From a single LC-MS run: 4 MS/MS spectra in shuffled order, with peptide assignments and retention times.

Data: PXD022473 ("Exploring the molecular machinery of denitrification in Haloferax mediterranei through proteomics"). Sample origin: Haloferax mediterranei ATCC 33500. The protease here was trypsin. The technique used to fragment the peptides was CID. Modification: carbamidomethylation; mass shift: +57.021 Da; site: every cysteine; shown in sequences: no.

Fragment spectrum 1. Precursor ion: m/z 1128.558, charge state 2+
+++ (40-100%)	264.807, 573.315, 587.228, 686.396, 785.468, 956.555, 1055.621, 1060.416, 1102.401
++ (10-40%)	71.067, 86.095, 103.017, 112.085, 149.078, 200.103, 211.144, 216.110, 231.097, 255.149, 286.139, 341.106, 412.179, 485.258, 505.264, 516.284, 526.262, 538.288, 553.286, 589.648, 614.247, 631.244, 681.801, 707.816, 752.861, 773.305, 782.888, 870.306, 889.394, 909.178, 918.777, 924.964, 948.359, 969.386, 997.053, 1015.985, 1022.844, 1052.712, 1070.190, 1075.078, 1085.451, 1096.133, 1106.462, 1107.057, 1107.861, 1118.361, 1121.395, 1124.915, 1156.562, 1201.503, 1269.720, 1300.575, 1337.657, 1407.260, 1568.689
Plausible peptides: {"DVAEDGWDVDVVK(+43.01)VIGGGQVR": "90%"}
Fragment annotation: y5 (516.284), y6 (573.315), y7 (686.396), y8 (785.468), y9 (956.555), y10 (1055.621), y12 (1269.720), b3 (286.139), b6 (587.228), b7 (773.305), b11 (1201.503), b12 (1300.575), b9-H2O (969.386), imm L/I (86.095), imm R-NH3 (112.085)
RT: 97.2 min

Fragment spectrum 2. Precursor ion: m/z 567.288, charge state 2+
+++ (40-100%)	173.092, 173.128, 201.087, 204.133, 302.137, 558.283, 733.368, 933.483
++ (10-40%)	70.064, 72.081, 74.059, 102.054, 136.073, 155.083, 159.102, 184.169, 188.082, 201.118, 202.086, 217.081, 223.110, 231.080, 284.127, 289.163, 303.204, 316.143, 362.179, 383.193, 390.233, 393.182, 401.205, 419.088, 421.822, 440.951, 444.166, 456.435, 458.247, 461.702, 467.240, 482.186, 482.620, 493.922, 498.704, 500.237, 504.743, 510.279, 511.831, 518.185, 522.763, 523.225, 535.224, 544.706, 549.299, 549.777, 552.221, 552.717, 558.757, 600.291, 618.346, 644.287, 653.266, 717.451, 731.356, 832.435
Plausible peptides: {"AETVS(+27.99)EVSVGK": "90%"}
Fragment annotation: y2 (204.133), y3 (303.204), y4 (390.233), y6 (618.346), y7 (733.368), y8 (832.435), y9 (933.483), y9²⁺ (467.240), b2 (201.087), b3 (302.137), b4 (401.205), y9-H2O²⁺ (458.247), y10-H2O²⁺ (522.763), b3-H2O (284.127), b4-H2O (383.193), a2 (173.092), parent-H2O²⁺ (558.283), imm V (72.081), imm T (74.059), imm E (102.054)
RT: 33.9 min

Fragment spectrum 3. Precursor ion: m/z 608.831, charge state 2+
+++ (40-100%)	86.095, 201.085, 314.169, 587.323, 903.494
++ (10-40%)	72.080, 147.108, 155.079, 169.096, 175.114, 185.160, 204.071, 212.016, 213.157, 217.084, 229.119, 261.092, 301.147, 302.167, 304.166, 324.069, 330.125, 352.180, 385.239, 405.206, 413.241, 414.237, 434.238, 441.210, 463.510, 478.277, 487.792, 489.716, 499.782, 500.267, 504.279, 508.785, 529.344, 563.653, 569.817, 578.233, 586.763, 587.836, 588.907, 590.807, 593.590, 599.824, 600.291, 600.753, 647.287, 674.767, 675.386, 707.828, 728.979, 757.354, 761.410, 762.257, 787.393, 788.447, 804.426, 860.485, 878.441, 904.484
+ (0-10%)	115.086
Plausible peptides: {"AEIVEK(+43.01)VTER": "90%"}
Fragment annotation: y2 (304.166), y3 (405.206), y4 (504.279), y5 (675.386), y6 (804.426), y7 (903.494), y8²⁺ (508.785), b2 (201.085), b3 (314.169), b4 (413.241), y6-NH3 (787.393), y8-H2O²⁺ (499.782), y8-NH3²⁺ (500.267), parent-H2O²⁺ (599.824), int VE (229.119), imm V (72.080), imm L/I (86.095)
RT: 43.2 min

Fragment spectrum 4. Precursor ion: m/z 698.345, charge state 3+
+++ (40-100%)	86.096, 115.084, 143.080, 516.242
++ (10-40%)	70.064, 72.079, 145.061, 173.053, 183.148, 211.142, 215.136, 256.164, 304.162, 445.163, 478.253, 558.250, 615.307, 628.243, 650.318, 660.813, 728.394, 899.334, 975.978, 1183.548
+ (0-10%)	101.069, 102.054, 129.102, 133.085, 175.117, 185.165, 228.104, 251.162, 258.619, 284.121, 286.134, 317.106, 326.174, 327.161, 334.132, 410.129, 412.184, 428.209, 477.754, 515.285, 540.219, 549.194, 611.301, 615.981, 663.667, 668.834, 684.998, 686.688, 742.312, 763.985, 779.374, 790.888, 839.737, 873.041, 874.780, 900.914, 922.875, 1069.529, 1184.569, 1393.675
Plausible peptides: {"(+43.01)-VLDGSGQPIDGGPEIVPDER": "90%"}
Fragment annotation: y1 (175.117), y2 (304.162), y4 (516.242), y4²⁺ (258.619), y5 (615.307), y6 (728.394), y8²⁺ (477.754), y11 (1183.548), y13 (1393.675), y19²⁺ (975.978), b1 (143.080), b2 (256.164), b4 (428.209), b8-H2O (779.374), a1 (115.084), int GS (145.061), int DG (173.053), int PI-CO (183.148), int PI (211.142), int GPE (284.121), int DGSG (317.106), imm P (70.064), imm V (72.079), imm L/I (86.096), imm Q (101.069), imm E (102.054)
RT: 77.2 min